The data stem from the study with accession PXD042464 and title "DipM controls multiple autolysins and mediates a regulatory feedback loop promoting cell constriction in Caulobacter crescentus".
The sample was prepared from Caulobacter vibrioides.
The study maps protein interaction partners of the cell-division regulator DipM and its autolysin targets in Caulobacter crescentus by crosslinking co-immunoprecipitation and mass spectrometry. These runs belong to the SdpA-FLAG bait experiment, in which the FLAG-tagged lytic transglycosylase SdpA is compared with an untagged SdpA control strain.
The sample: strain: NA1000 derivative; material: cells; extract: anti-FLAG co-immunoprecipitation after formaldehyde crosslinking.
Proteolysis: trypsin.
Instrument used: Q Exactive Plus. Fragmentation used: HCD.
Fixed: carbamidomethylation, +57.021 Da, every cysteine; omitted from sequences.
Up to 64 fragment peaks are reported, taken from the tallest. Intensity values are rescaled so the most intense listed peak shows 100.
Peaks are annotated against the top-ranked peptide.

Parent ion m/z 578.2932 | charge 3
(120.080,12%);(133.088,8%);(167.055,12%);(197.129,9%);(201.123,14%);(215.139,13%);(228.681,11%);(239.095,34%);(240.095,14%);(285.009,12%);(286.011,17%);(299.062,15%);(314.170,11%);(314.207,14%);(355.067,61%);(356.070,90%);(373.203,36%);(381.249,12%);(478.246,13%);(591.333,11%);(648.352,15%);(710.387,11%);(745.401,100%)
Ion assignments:
m/z 478.246: y4
m/z 591.333: y5 +L
m/z 648.352: y6 +G
m/z 745.401: y7 +P
m/z 373.203: y7++
m/z 314.170: b3 +EIA
m/z 215.139: a2
Likeliest peptide: EIAIAETEMPGLMATR
Est. probability: 0.90
Close rivals: none
Modifications: none; Molecular formula: C73H125N19O25S2; Calculated mass: 1731.8535 Da; Share of listed intensity explained: 37%; Cleavages seen: 5 of 15; Source protein: Adenosylhomocysteinase (ahcY, Q9ABH0); Position in protein: 18-33; Measured neutral mass: 1731.858 Da; Stretches of unproven order: E1-A3, I4-M9, M13-R16